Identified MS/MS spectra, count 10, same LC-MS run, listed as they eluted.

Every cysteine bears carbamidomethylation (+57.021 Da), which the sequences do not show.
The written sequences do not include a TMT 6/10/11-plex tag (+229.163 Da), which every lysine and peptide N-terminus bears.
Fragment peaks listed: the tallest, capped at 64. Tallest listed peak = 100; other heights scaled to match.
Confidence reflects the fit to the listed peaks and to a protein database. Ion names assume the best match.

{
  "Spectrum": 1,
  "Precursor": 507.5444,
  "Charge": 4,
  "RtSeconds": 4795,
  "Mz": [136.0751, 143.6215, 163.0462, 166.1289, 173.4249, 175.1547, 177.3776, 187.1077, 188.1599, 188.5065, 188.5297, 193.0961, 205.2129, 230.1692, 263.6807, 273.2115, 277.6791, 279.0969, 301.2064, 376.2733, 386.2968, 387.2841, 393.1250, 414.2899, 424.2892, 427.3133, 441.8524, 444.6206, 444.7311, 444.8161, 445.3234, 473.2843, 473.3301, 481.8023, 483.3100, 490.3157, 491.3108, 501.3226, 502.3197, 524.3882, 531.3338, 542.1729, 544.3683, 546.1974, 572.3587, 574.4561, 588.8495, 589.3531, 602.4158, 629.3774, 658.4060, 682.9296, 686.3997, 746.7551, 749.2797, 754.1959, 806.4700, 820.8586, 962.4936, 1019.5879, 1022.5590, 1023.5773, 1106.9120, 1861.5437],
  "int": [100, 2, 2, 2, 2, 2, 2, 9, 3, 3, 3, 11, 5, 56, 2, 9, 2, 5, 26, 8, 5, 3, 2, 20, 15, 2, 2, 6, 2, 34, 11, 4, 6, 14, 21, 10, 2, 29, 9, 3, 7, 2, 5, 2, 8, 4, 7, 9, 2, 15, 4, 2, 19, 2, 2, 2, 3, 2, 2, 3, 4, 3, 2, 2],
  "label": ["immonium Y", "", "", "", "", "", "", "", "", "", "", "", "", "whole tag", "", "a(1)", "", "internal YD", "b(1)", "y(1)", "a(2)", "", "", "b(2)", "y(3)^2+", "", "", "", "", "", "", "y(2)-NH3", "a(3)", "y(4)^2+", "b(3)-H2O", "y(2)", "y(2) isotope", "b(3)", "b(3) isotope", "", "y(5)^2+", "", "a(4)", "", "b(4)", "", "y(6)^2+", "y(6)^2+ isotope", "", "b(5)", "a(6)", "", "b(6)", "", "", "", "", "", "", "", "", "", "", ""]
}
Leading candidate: ALSAGGYDVDKNK at M+2
Confidence: 0.99
PTMs: only the fixed ones
Molecular formula: C81[13C]12H152N19[15N]3O27
Matched intensity: 72%
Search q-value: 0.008

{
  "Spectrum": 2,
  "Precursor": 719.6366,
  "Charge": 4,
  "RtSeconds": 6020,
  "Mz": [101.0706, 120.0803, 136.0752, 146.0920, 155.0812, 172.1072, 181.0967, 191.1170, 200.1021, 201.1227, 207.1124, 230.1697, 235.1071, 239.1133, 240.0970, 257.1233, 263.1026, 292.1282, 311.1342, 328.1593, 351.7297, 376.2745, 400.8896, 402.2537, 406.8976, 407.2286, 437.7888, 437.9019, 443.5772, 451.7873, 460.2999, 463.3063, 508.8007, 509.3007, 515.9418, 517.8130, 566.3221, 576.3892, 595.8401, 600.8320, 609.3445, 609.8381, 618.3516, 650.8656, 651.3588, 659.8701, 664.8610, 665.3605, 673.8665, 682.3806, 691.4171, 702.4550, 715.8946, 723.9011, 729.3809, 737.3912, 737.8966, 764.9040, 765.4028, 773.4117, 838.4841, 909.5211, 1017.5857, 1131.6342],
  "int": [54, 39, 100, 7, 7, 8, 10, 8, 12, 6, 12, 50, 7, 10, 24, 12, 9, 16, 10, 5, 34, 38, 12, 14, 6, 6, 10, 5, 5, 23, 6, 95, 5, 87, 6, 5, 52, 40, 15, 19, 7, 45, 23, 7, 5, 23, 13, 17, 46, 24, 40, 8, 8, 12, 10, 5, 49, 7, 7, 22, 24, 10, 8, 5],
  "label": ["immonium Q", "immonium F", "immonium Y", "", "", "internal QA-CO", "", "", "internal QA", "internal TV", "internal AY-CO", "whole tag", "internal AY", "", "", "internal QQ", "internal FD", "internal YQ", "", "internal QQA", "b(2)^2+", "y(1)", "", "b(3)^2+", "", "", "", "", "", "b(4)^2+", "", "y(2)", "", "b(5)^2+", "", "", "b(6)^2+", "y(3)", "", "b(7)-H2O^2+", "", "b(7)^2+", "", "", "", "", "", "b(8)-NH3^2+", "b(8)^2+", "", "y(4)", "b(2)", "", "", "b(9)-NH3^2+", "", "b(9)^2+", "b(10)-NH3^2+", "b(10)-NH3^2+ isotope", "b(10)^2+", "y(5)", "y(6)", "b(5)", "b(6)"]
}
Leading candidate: KDTVDNSQQAYQQAFDISK at M+2
Confidence: 0.99
PTMs: only the fixed ones
Molecular formula: C117[13C]12H204N29[15N]3O41
Matched intensity: 78%
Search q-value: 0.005

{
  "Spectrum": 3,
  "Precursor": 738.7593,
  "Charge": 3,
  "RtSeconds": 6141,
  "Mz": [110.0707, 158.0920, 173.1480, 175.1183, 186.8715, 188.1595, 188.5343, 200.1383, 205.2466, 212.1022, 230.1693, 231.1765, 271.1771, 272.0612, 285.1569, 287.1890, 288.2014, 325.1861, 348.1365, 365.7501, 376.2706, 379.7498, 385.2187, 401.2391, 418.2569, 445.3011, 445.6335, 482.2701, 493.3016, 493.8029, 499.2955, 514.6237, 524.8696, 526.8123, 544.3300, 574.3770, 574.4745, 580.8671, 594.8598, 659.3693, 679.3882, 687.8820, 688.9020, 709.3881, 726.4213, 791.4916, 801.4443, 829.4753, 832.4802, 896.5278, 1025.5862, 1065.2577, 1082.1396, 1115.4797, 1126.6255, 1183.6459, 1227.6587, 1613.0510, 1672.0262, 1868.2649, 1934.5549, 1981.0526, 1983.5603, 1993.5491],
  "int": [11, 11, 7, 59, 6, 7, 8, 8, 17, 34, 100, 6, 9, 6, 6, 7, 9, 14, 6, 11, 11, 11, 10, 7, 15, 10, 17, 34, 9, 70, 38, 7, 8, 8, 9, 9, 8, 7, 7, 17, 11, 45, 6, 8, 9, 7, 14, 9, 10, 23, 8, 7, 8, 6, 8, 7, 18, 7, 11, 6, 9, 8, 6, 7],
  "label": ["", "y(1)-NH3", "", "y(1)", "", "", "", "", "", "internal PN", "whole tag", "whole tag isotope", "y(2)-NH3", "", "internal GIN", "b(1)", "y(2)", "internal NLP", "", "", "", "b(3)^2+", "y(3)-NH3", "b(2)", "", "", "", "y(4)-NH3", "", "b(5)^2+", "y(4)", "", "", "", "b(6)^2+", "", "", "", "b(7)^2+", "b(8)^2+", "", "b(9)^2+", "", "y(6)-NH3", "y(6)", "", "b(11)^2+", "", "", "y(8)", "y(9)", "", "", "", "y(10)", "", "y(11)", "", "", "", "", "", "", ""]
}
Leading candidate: GNKLDTTEGINLPNLR at M+1
Confidence: 0.99
PTMs: only the fixed ones
Molecular formula: C90[13C]8H167N25[15N]2O30
Matched intensity: 65%
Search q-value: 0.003

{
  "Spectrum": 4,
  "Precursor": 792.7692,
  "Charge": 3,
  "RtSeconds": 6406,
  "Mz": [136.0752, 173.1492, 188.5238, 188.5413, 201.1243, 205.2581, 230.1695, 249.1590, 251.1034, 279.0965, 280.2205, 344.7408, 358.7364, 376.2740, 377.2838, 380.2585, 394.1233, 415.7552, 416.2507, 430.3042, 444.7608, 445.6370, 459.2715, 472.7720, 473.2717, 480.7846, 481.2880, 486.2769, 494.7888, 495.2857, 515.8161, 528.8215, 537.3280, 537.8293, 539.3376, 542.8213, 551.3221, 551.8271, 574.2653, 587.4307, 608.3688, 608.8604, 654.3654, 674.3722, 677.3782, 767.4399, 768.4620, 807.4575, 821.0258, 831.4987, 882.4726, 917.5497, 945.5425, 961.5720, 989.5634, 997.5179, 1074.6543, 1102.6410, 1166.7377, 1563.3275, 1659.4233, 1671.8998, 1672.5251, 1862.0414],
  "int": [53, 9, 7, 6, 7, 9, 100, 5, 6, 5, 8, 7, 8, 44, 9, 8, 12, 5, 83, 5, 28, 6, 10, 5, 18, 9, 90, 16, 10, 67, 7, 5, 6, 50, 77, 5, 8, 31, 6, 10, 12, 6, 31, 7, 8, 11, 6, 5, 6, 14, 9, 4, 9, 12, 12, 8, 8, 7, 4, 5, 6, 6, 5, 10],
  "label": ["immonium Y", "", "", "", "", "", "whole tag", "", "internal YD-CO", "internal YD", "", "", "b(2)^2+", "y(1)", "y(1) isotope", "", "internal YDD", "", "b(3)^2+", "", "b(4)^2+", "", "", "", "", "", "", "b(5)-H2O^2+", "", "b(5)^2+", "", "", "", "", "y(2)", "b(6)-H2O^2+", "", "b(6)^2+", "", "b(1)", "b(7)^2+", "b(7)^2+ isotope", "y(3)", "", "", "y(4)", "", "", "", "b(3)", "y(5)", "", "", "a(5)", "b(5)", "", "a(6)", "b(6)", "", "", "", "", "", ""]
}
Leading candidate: KEDGTLLYDDIDYK at M+1
Confidence: 0.99
PTMs: only the fixed ones
Molecular formula: C99[13C]12H174N19[15N]3O34
Matched intensity: 63%
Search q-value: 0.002

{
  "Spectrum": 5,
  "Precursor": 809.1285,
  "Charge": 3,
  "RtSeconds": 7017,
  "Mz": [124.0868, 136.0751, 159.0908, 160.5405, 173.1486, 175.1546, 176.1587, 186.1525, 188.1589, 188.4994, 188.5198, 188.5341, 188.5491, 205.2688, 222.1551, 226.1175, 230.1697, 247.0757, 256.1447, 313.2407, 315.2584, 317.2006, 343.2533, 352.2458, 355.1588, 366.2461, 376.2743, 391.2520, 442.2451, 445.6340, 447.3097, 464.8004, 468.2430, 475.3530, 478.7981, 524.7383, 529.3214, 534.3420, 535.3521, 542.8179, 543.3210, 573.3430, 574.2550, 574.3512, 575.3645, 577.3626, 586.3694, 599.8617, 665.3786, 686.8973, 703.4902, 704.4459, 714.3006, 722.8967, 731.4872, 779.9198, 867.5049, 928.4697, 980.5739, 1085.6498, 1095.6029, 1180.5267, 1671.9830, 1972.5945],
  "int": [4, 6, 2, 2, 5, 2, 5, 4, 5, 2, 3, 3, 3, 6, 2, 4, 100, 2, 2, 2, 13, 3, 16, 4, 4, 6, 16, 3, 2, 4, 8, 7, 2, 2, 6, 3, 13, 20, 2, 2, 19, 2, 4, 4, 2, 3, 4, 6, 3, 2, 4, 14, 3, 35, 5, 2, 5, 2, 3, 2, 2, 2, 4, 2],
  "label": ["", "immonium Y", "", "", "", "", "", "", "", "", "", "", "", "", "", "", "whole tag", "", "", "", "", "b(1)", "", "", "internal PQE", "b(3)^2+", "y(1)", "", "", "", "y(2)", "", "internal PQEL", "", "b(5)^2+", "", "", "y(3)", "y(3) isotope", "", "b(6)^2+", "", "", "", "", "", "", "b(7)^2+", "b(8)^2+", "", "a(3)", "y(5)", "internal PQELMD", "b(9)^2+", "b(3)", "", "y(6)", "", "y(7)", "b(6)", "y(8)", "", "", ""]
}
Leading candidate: SGKPQELMDLYGISAK at M+1
Confidence: 0.99
PTMs: only the fixed ones
Molecular formula: C100[13C]12H185N22[15N]3O31S
Matched intensity: 63%
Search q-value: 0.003

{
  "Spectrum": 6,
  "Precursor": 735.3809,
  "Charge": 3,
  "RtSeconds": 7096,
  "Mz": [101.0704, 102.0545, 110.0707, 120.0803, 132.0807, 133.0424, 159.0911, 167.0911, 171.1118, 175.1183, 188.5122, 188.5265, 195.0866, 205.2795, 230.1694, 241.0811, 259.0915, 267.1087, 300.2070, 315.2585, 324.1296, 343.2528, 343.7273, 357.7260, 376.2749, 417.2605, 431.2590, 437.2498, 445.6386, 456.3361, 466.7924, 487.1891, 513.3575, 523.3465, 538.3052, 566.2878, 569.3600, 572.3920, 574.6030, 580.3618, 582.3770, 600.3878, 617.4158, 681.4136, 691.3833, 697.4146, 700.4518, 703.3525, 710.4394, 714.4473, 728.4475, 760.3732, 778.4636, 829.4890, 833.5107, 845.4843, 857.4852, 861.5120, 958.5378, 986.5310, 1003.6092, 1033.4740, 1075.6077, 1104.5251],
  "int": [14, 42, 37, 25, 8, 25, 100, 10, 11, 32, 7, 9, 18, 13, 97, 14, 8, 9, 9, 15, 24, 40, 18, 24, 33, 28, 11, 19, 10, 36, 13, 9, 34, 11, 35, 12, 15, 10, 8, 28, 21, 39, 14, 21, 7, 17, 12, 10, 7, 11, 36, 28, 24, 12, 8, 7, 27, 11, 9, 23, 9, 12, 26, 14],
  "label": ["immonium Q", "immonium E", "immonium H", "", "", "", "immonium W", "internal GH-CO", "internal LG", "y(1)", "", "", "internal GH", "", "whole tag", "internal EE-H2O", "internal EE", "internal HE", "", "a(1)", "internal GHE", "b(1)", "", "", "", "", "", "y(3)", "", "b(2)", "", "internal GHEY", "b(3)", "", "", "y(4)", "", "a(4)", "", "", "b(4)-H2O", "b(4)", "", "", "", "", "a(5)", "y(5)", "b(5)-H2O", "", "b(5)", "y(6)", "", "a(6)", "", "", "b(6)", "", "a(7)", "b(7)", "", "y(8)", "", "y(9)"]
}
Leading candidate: LLGSQEELASWGHEYVR at M+1
Confidence: 0.99
PTMs: only the fixed ones
Molecular formula: C96[13C]4H152N25[15N]O30
Matched intensity: 63%
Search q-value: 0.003

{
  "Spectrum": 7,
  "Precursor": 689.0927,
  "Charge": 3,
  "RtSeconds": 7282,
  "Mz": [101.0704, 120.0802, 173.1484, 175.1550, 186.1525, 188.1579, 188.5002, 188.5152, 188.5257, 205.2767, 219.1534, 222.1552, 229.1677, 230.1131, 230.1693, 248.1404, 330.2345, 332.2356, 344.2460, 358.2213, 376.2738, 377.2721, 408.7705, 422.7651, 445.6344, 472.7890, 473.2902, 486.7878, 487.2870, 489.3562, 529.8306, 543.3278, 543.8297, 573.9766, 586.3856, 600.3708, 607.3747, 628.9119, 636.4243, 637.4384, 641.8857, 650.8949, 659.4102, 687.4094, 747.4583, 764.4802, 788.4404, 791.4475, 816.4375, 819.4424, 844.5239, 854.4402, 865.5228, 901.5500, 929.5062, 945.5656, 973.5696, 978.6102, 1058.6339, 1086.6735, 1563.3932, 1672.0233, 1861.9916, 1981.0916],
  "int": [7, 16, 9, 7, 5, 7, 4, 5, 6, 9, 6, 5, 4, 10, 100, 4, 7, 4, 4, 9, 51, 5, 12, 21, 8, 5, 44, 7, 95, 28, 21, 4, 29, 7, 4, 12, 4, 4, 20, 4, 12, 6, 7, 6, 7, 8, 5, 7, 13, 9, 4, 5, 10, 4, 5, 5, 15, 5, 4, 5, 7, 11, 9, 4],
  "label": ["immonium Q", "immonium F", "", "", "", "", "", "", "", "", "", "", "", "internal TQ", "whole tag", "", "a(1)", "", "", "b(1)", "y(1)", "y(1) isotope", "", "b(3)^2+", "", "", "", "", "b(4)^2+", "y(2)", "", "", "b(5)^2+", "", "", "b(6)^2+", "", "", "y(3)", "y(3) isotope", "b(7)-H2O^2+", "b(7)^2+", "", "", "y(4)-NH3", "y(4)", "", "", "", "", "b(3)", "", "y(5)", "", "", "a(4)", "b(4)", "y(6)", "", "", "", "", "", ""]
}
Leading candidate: QKEEILTQFLK at M+1
Confidence: 0.99
PTMs: only the fixed ones
Molecular formula: C87[13C]12H165N18[15N]3O25
Matched intensity: 62%
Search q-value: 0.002

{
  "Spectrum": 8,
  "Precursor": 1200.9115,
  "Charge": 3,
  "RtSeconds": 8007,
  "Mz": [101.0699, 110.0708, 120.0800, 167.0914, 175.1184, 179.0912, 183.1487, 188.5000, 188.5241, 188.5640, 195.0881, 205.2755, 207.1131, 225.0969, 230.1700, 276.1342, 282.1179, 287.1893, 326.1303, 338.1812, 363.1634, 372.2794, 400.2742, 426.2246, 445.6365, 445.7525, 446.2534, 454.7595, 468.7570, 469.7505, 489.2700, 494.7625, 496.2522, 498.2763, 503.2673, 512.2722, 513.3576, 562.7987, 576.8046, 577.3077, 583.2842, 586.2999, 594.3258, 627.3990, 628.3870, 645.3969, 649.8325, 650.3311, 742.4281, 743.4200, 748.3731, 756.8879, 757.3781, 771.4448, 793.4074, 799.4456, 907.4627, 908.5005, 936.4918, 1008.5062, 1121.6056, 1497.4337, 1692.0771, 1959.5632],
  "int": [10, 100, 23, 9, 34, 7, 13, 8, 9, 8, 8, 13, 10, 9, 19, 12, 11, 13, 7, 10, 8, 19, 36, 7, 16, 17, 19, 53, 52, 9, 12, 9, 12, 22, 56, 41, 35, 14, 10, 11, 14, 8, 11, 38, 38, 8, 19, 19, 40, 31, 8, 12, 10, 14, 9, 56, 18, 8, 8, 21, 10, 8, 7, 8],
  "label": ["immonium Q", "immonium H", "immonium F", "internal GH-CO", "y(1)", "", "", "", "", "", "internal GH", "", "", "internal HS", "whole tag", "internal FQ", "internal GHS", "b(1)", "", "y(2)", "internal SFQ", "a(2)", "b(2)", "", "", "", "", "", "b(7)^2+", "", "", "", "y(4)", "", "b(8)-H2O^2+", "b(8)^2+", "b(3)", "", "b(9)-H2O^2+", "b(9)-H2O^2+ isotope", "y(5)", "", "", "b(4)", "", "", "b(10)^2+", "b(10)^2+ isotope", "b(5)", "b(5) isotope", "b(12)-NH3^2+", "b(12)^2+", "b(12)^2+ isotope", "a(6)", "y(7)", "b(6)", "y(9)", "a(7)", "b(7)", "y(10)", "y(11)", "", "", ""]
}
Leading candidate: GILNN(deam)GHSFQVDFVDDTDSSTLTGGPISGTYR
Confidence: 0.85
Other candidates: GILN(deam)NGHSFQVDFVDDTDSSTLTGGPISGTYR - 0.15
The peaks do not settle the modification site.
PTMs: deamidation on N5
Molecular formula: C153[13C]4H239N40[15N]O56
Precursor mass error: -2.6 ppm
Matched intensity: 72%
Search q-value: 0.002

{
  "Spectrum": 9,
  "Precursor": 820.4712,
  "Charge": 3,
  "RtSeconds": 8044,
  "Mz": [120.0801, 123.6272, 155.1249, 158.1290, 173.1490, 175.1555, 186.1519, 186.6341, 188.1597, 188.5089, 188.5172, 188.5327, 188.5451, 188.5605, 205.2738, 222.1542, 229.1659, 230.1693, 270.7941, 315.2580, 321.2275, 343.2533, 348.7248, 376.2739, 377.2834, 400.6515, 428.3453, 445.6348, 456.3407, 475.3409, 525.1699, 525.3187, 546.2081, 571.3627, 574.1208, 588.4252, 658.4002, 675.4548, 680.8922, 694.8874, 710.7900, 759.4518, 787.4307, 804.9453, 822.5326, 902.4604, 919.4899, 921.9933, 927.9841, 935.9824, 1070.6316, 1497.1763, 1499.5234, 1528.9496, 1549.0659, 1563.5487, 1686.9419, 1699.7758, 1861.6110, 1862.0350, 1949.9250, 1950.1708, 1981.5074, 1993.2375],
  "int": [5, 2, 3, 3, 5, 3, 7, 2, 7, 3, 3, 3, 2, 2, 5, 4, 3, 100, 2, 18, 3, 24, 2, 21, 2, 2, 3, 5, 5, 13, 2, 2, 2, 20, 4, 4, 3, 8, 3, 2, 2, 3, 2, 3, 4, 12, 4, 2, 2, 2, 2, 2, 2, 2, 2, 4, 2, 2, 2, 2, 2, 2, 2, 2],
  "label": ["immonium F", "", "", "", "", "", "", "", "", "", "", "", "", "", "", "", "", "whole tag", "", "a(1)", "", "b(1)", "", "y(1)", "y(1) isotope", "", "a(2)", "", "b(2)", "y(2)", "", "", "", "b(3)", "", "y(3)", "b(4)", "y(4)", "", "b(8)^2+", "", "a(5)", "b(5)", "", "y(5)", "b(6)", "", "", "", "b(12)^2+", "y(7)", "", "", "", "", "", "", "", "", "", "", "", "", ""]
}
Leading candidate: LIDSEDKETFFSIVK at M+1
Confidence: 0.99
PTMs: only the fixed ones
Molecular formula: C105[13C]12H187N20[15N]3O33
Matched intensity: 68%
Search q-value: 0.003

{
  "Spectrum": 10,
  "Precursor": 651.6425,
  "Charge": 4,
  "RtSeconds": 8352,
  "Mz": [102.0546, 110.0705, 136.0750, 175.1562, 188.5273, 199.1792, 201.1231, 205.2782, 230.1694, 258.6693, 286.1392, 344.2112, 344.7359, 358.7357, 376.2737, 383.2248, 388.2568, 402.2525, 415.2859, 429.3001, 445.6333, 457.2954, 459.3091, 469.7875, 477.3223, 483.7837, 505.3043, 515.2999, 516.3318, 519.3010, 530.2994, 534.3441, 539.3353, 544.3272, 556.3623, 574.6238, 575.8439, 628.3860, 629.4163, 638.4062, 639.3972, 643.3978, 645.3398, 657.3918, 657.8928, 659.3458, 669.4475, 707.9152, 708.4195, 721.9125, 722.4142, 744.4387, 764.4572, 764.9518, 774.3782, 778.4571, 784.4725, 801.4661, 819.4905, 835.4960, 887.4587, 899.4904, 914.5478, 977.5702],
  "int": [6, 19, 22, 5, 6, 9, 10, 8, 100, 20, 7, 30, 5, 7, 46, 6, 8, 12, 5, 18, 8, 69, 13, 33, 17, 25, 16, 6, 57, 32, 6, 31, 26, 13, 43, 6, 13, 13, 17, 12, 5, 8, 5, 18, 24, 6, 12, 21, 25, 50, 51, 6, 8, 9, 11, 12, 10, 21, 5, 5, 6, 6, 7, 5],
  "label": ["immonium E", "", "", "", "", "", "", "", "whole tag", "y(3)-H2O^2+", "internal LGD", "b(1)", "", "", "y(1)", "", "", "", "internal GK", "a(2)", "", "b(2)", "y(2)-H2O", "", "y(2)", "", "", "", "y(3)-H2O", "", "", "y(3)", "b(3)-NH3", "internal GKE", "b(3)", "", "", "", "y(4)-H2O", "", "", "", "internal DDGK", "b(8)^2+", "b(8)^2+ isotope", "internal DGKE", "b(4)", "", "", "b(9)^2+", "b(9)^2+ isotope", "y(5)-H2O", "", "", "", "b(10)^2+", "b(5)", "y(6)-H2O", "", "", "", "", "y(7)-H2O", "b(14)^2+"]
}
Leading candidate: NIVLDDGKEILLGDLGTK at M+3
Confidence: 0.99
PTMs: only the fixed ones
Molecular formula: C108[13C]12H205N24[15N]3O35
Matched intensity: 66%
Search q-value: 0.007

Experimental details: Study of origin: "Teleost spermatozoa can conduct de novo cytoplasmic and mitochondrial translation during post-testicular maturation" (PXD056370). The sample was prepared from Sparus aurata. Proteolysis was carried out with trypsin. The peptide ions were fragmented by HCD.